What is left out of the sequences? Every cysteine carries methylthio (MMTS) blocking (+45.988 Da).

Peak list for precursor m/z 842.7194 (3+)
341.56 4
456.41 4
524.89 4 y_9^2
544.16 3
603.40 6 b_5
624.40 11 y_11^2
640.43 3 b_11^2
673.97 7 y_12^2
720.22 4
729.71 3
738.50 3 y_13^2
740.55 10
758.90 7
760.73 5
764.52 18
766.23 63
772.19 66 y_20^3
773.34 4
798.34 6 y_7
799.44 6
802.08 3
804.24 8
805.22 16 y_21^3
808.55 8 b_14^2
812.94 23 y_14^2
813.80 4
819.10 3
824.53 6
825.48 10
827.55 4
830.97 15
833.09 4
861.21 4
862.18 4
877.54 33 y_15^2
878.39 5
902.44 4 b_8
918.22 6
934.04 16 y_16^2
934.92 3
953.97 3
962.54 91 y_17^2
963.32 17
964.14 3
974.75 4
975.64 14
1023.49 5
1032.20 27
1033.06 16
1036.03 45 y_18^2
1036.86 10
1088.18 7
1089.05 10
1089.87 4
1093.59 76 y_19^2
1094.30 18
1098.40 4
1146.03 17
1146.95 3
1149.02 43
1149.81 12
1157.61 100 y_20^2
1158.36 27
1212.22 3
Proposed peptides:
#1 LVQDFGLECEVAQHLSNSYGDR | high
Modifications: only the fixed ones
Molecular formula: C107H164N30O37S2
Error: +1.9 ppm
Intensity explained: 53%
Bonds covered: 14 of 21
Residues whose order the peaks leave open: A12-Q13, S16-R22

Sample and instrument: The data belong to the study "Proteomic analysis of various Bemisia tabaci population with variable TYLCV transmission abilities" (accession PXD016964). Taxon: Bemisia tabaci. Adults ground in liquid nitrogen, TCA-acetone precipitation, urea solubilisation, DTT reduction, MMTS blocking, trypsin digestion, SPE desalting; nanoLC C18 on LTQ Orbitrap Velos, top-10 DDA, triplicate injections with blanks. Sample conditions: material: whole adult insects; medium: cotton seedlings. The digestion used trypsin. Instrument: LTQ Orbitrap Velos. Fragment m/z values are accurate only to about 0.5.